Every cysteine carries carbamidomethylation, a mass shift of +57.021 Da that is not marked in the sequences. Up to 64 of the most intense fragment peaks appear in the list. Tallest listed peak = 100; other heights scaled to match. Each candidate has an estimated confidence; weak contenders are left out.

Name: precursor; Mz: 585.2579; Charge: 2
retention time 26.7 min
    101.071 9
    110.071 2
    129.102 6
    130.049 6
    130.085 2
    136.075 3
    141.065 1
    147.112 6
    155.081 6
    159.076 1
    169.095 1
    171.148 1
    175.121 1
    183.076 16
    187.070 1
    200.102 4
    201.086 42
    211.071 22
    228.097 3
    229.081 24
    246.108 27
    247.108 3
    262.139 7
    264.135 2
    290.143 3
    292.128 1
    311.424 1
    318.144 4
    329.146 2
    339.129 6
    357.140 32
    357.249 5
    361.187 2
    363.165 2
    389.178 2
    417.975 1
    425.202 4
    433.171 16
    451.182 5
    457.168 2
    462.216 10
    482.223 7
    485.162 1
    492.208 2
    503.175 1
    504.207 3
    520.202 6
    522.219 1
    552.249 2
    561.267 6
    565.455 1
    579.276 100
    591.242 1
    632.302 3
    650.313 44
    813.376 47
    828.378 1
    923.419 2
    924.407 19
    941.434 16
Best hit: [Acetyl]-DAQYAPGYDK
Confidence: very high, 99%
Modified residues: acetylation on the N-terminus
Elemental formula: C52H72N12O19
Calculated monoisotopic mass: 1168.5037 Da
Mass error: -2.1 ppm
From protein: Complement factor B (CFB, P00751)
Residues: 659-668
Precursor neutral mass: 1168.501 Da
Residues whose order the peaks leave open: D1-A2
Fragment ions: {"101.071": "imm(Q)", "129.102": "y1-H2O", "130.049": "a1", "130.085": "y1-NH3", "136.075": "imm(Y)", "147.112": "y1", "155.081": "PG internal", "169.095": "AP internal", "200.102": "AQ internal", "201.086": "a2", "211.071": "b2-H2O", "229.081": "b2", "262.139": "y2", "264.135": "QY-CO internal", "290.143": "y5(2+)", "292.128": "QY internal", "318.144": "PGY internal", "329.146": "a3", "339.129": "b3-H2O", "357.140": "b3", "363.165": "AQY internal", "389.178": "YAPG internal", "425.202": "y3", "433.171": "PGYD internal", "462.216": "y8-H2O(2+)", "482.223": "y4", "492.208": "a4", "503.175": "b4-NH3", "520.202": "b4", "561.267": "y5-H2O", "579.276": "y5", "591.242": "b5", "632.302": "y6-H2O", "650.313": "y6", "813.376": "y7", "923.419": "y8-H2O", "924.407": "y8-NH3", "941.434": "y8"}

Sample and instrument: This sample is of Homo sapiens origin. The sample was digested using trypsin. Note that fragmentation was by HCD.